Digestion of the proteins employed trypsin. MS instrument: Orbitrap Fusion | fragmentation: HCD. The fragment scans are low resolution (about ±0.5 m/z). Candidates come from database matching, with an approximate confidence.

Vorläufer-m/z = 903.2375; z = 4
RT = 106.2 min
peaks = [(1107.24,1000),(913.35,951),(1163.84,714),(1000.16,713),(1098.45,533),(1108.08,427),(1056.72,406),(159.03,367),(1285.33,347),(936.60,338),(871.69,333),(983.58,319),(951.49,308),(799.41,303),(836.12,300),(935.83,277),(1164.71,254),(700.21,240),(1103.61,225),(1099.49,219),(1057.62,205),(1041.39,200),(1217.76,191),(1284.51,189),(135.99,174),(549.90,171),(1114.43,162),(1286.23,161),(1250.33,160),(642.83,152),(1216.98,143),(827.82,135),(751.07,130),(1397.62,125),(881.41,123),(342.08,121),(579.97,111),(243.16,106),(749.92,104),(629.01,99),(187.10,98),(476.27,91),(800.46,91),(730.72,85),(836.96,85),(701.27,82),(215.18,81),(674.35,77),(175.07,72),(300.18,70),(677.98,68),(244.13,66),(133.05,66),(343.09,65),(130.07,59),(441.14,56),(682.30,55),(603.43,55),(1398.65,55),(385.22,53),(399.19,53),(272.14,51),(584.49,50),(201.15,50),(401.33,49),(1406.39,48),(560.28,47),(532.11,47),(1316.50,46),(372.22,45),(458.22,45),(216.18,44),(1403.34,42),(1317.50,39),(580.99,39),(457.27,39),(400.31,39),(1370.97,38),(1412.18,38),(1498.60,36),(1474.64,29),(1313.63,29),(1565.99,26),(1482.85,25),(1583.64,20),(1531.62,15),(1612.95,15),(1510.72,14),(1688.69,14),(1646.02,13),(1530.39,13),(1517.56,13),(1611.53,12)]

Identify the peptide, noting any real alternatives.
RVEESVVNQGWITLQEAGINLDRNTLAAMLIR - 99%

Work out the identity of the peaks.
175.07 is y1 +R | 401.33 is y3 +LI | 201.15 is y3++ | 532.11 is y4 +M | 674.35 is y6 +AA | 579.97 is y10++ | 751.07 is y13++ +NLD | 836.12 is y15++ +GI | 871.69 is y16++ +A | 935.83 is y17++ +E | 1000.16 is y18++ +Q | 1056.72 is y19++ +L | 1107.24 is y20++ +T | 1163.84 is y21++ +I | 1285.33 is y23++ +GW | 1406.39 is y25++ +NQ | 385.22 is b3 +RVE | 700.21 is b6 +ESV | 799.41 is b7 +V | 913.35 is b8 +N | 457.27 is b8++ | 1041.39 is b9 +Q | 1098.45 is b10 +G | 549.90 is b10++ | 1284.51 is b11 +W | 642.83 is b11++ | 1397.62 is b12 +I | 1498.60 is b13 +T | 749.92 is b13++ | 1412.18 is b25++ | 682.30 is b6-H2O | 1103.61 is b20-H2O++ | 1217.76 is b22-H2O++ | 159.03 is imm. W | 701.27 is b6 13C | 800.46 is b7 13C | 1099.49 is b10 13C | 1398.65 is b12 13C

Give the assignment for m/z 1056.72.
The ion y19++ gives the peak at m/z 1056.72; it corresponds to the last 19 residues (LQEAGINLDRNTLAAMLIR), charge 2+.